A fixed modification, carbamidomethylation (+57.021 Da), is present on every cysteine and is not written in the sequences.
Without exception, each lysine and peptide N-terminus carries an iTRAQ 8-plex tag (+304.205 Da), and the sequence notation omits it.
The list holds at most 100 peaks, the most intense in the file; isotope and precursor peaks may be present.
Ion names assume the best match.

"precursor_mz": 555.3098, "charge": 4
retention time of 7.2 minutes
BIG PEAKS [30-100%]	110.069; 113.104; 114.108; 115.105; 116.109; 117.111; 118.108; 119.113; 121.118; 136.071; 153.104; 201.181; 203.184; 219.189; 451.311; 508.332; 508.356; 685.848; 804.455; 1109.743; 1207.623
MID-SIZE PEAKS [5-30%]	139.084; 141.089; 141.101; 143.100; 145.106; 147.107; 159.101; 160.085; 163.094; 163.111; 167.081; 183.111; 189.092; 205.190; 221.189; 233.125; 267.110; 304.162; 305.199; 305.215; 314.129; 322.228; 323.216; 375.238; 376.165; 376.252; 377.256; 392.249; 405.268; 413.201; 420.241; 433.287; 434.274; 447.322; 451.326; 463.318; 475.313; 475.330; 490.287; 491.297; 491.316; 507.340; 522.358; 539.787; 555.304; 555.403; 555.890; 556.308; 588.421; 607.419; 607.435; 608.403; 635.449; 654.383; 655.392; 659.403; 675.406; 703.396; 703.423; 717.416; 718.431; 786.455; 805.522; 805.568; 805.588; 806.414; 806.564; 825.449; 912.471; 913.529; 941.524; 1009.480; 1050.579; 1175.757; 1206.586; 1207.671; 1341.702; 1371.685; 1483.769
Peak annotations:
mz,ion
451.31,y1 +K
508.33,y2 +G
607.42,y3 +V
490.29,b2 +QG
703.40,b4 +NV
804.46,b5 +T
941.52,b6 +H
539.79,b7++ +H
1207.62,b8 +E
685.85,b9++ +Y
1483.77,b10 +I
806.41,b11++ +Q
491.32,y2-NH3
718.43,y4-NH3
786.46,b5-H2O
675.41,a4
110.07,H immonium
305.22,intact tag
113.10,reporter
114.11,reporter
115.11,reporter
116.11,reporter
117.11,reporter
118.11,reporter
119.11,reporter
121.12,reporter
Suggested sequence: QGNVTHHEYIQVGK
Assignment confidence: 99%
Alternatives: n/a
Modified residues: only the fixed ones | Formula: C84[13C]14H156N28[15N]2O28 | Error: -0.7 ppm | Share of listed intensity explained: 43%

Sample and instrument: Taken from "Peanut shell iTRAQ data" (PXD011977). The analysed material came from Arachis hypogaea. Experimental condition: run type: fraction series; material: shell; extract: high-pH reversed-phase peptide fraction; itraq channels: mixed treatment conditions. The protein sample was treated with trypsin for digestion. Source instrument: TripleTOF 5600.